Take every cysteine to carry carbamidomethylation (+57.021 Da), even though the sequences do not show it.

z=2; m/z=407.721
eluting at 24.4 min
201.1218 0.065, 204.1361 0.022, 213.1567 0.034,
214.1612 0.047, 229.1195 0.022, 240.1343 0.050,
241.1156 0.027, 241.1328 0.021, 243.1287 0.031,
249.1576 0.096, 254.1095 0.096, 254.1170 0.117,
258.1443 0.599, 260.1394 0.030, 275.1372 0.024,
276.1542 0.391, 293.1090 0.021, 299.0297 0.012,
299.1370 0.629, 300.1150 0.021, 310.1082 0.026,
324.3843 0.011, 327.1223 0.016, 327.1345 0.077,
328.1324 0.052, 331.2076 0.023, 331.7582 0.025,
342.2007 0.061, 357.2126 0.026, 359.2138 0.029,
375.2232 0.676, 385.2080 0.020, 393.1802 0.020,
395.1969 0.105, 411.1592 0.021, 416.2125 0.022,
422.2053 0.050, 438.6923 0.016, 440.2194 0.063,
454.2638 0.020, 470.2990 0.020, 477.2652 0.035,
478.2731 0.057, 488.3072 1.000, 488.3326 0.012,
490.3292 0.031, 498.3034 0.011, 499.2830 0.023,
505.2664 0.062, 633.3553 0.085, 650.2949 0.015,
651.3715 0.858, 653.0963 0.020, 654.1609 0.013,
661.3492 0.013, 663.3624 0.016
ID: YYIAAIT
ID confidence: low
Observed mass: 813.427 Da
Assigned peaks: 299.1370 a(2); 327.1345 b(2); 357.2126 y(4)-H2O; 375.2232 y(4); 422.2053 b(3)-H2O; 440.2194 b(3); 470.2990 y(5)-H2O; 488.3072 y(5); 633.3553 y(6)-H2O; 651.3715 y(6)

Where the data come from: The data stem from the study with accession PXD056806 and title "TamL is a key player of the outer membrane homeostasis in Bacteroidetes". This one is from Flavobacterium johnsoniae. Sample details: medium: CYE medium. Protease used: trypsin. Acquisition instrument: timsTOF Pro.